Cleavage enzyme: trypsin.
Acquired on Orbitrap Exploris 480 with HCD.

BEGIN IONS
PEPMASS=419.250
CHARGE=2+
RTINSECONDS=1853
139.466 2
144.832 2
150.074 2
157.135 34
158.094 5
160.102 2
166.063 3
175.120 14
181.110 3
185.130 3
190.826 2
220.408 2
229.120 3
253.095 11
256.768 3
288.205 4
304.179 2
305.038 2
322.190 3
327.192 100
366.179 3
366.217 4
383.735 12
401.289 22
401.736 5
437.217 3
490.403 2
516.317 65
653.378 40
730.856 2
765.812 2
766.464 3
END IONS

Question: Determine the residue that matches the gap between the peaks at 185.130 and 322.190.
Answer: gap=137.060; residue=histidine (H); residue mass=137.059

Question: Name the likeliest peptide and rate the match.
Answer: ALHDLLR
Est. probability: 99%

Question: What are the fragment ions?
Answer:
- a2, 157.135
- y1-NH3, 158.094
- y1, 175.120
- b2, 185.130
- int(DL), 229.120
- int(HD), 253.095
- y2, 288.205
- b3-H2O, 304.179
- b3, 322.190
- y5++, 327.192
- int(LHD), 366.179
- y6++, 383.735
- y3, 401.289
- b4, 437.217
- y4, 516.317
- y5, 653.378
- y6, 766.464